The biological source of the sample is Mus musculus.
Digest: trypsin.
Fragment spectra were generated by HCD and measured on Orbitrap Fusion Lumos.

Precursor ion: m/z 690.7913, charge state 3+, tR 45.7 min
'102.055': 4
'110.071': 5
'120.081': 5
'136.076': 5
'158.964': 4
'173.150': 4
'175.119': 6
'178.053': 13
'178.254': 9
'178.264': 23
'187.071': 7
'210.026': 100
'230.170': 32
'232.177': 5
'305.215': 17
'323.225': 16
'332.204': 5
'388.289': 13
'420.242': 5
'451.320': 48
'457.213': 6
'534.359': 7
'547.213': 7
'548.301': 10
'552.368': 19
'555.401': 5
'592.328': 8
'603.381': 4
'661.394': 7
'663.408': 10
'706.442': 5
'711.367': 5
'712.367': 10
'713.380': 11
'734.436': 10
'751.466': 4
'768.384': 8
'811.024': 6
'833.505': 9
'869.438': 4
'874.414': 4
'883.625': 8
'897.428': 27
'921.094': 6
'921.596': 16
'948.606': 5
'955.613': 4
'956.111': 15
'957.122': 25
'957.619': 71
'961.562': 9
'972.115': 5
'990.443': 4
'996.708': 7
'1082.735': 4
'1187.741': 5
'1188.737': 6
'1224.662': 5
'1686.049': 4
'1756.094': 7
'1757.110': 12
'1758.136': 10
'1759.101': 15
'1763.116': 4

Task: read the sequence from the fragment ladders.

The precursor at m/z 690.7913, charge 3+, has a neutral mass of 2069.352 Da.

y series (read from the C-terminus; start 19.018, water plus a proton):
y1 451.320: +432.302 = K(+304.21)
y2 883.625: +432.305 = K(+304.21)
y3 996.708: +113.083 = L/I
The last y ion falls 1073.65 short of MH+, which corresponds to a gap, not read here

b-ion series, N-terminus onward, starting at 1.007 (a proton):
b2 534.359: +533.352 = a gap, perhaps K(+304.21) + T
b3 663.408: +129.049 = E
b4 734.436: +71.028 = A
b5 833.505: +99.069 = V
b6 961.562: +128.057 = Q
b8 1187.741: +226.179 = possibly L/I + L/I
Between the last b ion and the whole peptide (MH+ - H2O): 864.61 = possibly K(+304.21) + K(+304.21)

The complement of y 996.708 lies 113.10 from b 961.562: L/I

The steps fix (533.352 Da)EAVQLLK[TMTpro]K[TMTpro], where a mass stands for residues that they leave open. Read L as L or I.

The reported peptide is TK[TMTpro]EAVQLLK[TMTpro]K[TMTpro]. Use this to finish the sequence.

Gap 533.352 -> TK[TMTpro] (533.350)
Calculated mass 2069.339 Da; observed 2069.352 Da.

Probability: 99%
Fragment assignments:
* 102.055 = imm. E
* 305.215 = tag ion
* 332.204 = b3^2
* 451.320 = y1
* 534.359 = b2
* 555.401 = y4^2
* 663.408 = b3
* 706.442 = a4
* 734.436 = b4
* 833.505 = b5
* 883.625 = y2
* 961.562 = b6
* 996.708 = y3
* 1187.741 = b8
* 1188.737 = b8 M+1